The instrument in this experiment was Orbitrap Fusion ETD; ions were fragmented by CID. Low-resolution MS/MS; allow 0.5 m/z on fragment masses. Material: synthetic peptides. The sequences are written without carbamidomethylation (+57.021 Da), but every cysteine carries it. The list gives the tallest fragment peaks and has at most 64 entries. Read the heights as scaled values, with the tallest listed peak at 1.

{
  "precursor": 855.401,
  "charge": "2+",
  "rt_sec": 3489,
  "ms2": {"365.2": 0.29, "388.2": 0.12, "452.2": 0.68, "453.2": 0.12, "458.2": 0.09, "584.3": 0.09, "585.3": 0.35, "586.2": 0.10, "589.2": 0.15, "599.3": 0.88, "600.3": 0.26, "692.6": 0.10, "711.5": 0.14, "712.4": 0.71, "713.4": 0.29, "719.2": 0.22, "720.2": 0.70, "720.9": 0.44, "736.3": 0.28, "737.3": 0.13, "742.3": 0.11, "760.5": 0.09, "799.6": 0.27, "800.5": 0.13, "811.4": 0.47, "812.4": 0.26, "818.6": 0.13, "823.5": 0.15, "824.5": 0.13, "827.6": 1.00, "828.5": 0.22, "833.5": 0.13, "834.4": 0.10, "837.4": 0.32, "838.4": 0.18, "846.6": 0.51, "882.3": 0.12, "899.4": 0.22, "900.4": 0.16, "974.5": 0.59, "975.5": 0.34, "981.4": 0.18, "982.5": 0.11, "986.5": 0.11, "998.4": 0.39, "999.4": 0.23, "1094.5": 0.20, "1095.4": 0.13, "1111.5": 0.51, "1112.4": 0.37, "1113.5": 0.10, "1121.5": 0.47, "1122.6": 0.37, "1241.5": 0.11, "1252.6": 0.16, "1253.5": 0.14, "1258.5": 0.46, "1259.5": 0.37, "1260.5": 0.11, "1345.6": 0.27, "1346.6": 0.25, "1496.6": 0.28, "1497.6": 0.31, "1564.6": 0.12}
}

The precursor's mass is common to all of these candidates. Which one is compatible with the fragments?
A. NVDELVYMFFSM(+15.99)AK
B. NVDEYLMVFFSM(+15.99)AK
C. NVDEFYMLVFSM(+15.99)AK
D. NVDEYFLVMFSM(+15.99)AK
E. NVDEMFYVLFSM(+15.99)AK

Option E: NVDEMFYVLFSM(+15.99)AK. Matched b and y ions per candidate: 10 for A, 9 for B, 11 for C, 9 for D and 17 for E.

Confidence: very strong
Assigned peaks: 365.2: y3+, 452.2: y4+, 453.2: y4+ 13C, 458.2: b4+, 589.2: b5+, 599.3: y5+, 600.3: y5+ 13C, 712.4: y6+, 713.4: y6+ 13C, 719.2: b6-NH3+, 736.3: b6+, 737.3: b6+ 13C, 811.4: y7+, 812.4: y7+ 13C, 846.6: parent-H2O++, 882.3: b7-NH3+, 899.4: b7+, 900.4: b7+ 13C, 974.5: y8+, 975.5: y8+ 13C, 981.4: b8-NH3+, 982.5: b8-NH3+ 13C, 998.4: b8+, 999.4: b8+ 13C, 1094.5: b9-NH3+, 1095.4: b9-NH3+ 13C, 1111.5: b9+, 1112.4: b9+ 13C, 1121.5: y9+, 1122.6: y9+ 13C, 1241.5: b10-NH3+, 1252.6: y10+, 1253.5: y10+ 13C, 1258.5: b10+, 1259.5: b10+ 13C, 1345.6: b11+, 1346.6: b11+ 13C, 1496.6: y12+, 1497.6: y12+ 13C